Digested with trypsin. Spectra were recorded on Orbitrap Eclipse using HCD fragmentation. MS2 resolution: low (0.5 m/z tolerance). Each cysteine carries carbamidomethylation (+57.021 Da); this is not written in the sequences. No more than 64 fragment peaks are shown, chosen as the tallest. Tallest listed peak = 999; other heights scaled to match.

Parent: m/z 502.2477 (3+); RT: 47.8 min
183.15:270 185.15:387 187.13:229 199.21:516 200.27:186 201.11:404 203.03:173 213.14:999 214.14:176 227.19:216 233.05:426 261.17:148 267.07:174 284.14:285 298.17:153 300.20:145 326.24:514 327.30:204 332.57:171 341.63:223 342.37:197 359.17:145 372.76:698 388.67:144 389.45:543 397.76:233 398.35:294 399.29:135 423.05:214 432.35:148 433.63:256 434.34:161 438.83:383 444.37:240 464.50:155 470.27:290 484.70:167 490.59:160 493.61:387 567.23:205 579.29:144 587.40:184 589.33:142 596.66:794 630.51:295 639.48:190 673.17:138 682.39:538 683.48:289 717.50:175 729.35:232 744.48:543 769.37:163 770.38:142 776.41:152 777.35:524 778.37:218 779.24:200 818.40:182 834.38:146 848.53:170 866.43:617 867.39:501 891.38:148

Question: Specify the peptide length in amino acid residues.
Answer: Number of residues: 14.

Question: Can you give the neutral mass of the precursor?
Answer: 1503.721 Da, i.e. (m/z − 1.00728) × 3.

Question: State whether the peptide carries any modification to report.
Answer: Nope.

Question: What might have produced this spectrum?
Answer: EALPDLPSPDADHK (confident, 99%)

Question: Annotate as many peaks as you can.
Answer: {"b2": 201.11, "y2": 284.14, "y4": 470.27, "y9 2+": 490.59, "y5-H2O": 567.23, "y11 2+": 596.66, "y6": 682.39, "y6 M+1": 683.48, "y7": 769.37, "y8": 866.43}